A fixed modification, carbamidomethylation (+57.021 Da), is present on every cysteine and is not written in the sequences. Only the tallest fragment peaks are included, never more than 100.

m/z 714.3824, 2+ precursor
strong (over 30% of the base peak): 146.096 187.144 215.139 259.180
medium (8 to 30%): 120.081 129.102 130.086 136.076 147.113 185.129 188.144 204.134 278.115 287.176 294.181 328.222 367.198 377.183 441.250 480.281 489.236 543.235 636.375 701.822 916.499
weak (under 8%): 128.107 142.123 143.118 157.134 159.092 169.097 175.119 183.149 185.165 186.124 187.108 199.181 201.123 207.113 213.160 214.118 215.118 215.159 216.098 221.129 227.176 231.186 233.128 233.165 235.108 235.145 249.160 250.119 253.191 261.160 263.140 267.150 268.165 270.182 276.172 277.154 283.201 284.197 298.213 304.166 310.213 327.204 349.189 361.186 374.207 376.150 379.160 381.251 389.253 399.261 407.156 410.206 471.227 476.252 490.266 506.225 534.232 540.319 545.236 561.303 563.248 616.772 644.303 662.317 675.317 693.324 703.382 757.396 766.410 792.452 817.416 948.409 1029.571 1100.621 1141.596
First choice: [Delta:H(2)C(2)]-IFSDFGVGVLYGK
Est. probability: 90%
Calculated monoisotopic mass: 1426.7497 Da; Precursor mass error: +0.4 ppm; Intensity explained: 36%; Bonds covered: 10 of 12; From protein: Cysteine desulfurase (TDE_2052, Q73L14); Residues whose order the peaks leave open: I1-F2, G8-V9
Fragment annotation: {"Imm-F": 120.081, "y(1)-H2O": 129.102, "y(1)-NH3": 130.086, "Imm-Y": 136.076, "y(1)": 147.113, "y(2)-H2O": 186.124, "y(2)-NH3": 187.108, "y(2)": 204.134, "int(GVG)": 214.118, "a(2)": 259.180, "int(GVL)": 270.182, "b(2)": 287.176, "int(FGV)": 304.166, "y(3)-H2O": 349.189, "int(FGVG)": 361.186, "y(3)": 367.198, "b(3)": 374.207, "int(SDFG)": 407.156, "b(4)-H2O": 471.227, "y(4)": 480.281, "b(4)": 489.236, "y(6)": 636.375, "b(6)-H2O": 675.317, "b(6)": 693.324, "y(8)": 792.452, "y(11)": 1141.596}

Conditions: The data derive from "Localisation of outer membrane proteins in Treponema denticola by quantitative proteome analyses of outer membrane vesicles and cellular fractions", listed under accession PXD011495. Taxon: Treponema denticola ATCC 35405. Recorded for this sample: strain: ATCC 35405. Peptides were generated by digestion with trypsin. Instrument | Q Exactive.